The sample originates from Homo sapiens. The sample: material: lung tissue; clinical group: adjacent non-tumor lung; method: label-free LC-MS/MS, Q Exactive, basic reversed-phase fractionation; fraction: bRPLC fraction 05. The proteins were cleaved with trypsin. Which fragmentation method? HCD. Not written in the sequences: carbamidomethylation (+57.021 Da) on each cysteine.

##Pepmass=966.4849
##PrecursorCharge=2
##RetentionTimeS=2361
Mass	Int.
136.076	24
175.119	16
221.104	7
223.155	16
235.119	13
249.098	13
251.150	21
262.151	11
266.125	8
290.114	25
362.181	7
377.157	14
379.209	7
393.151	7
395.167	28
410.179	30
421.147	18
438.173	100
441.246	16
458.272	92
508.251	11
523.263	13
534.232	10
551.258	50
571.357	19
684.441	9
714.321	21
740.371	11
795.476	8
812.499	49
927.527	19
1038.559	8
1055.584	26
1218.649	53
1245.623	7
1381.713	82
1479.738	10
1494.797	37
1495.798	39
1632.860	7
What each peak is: 175.12 y1, 262.15 y2, 458.27 y4, 571.36 y5, 684.44 y6, 812.50 y7, 927.53 y8, 1055.58 y9, 1218.65 y10, 1381.71 y11, 1494.80 y12, 438.17 b3, 551.26 b4, 714.32 b5, 441.25 y4-NH3, 795.48 y7-NH3, 1038.56 y9-NH3, 421.15 b3-NH3, 534.23 b4-NH3, 410.18 a3, 523.26 a4, 223.16 int(HL-CO), 251.15 int(HL), 266.13 int(QH), 379.21 int(QHL), 136.08 Imm-Y, 1495.80 y12 M+1
Top candidate: (carb)-EQHLYYQDQLLPVSR
How sure: near certain, 99%
Modified residues: carbamylation on the N-terminus
Chemical formula: C86H130N24O27
Calculated monoisotopic mass: 1930.9537 Da
Precursor mass error: +0.8 ppm
Backbone bonds with an ion: 11 of 14
Precursor neutral mass: 1930.955 Da